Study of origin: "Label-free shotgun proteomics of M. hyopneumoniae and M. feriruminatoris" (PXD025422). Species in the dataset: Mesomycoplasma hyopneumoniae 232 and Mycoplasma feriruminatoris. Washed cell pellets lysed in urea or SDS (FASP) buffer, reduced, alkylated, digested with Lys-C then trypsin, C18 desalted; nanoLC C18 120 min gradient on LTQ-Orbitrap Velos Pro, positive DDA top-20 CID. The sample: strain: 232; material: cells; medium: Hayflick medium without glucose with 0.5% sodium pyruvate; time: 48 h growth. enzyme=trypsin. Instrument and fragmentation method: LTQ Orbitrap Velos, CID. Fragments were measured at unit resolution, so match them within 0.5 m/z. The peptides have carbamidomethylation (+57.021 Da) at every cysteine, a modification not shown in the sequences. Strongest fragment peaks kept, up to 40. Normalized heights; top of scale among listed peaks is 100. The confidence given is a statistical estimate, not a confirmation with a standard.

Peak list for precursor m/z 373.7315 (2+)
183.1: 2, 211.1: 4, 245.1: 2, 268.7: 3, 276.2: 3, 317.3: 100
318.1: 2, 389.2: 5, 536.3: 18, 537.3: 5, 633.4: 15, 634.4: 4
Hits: unidentified